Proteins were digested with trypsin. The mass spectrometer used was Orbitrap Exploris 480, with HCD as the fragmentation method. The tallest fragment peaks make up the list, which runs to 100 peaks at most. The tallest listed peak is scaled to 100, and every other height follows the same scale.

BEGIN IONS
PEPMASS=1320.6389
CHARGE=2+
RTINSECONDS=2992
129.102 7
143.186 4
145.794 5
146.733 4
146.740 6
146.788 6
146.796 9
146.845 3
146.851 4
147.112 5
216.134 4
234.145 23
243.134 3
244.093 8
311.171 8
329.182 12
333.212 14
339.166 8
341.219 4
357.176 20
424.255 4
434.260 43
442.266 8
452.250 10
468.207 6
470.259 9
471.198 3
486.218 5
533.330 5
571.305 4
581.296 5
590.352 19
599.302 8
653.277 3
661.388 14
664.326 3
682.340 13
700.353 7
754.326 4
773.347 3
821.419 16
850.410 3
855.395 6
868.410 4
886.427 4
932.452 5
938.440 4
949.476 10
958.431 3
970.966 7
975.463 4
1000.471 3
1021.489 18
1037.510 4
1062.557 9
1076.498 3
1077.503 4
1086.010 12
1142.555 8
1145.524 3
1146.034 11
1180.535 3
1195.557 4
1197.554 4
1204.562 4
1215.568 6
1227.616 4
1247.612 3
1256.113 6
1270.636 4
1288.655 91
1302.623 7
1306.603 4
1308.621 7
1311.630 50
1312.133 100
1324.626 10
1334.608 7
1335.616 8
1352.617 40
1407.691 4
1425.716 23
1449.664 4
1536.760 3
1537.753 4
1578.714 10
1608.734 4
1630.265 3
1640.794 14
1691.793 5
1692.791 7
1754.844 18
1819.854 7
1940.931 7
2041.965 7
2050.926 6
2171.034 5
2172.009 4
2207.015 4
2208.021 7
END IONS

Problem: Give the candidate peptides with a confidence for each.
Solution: EGGLIETWNSQHPELQC[+57.0215]AGVTVSK
Confidence: almost certain, 99%

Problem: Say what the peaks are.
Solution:
precursor-NH3(2+) 1312.133
y12 1288.655
precursor-H2O(2+) 1311.630
y4 434.260
b12 1352.617
y2 234.145
y13 1425.716
b4 357.176
y6 590.352
y16 1754.844
y18(2+) 1021.489
y8 821.419
y3 333.212
y15 1640.794
y7 661.388
b7-H2O 682.340
y19(2+) 1086.010
a4 329.182
b21-NH3(2+) 1146.034
y9 949.476
b14 1578.714
b5-H2O 452.250
a12 1324.626
b5 470.259
y10 1062.557
b4-H2O 339.166
b12-H2O iso1 1335.616
b3 244.093
y20(2+) 1142.555
a5 442.266
b6 599.302
b16 1819.854
b7 700.353
y18 2041.965
y17 1940.931
b12-H2O 1334.608
y1-H2O 129.102
b15 iso1 1692.791
b20 iso1 2208.021
y17(2+) 970.966
b11 1215.568
b18 2050.926
y23(2+) 1256.113
b6-H2O 581.296
b15 1691.793
y5 533.330
y1 147.112
y19 2171.034
y9-NH3 932.452
b20 2207.015
y13-H2O 1407.691
b22-NH3(2+) 1195.557
y2-H2O 216.134
y14-NH3 iso1 1537.753
b11-H2O 1197.554
y19-NH3(2+) 1077.503
y12-H2O 1270.636
y22(2+) 1227.616
b13 1449.664
b8-H2O 868.410
a6 571.305
b8 886.427
int(GGLI) 341.219
y14-NH3 1536.760
b21-H2O(2+) 1145.524
b9 1000.471
int(IE) 243.134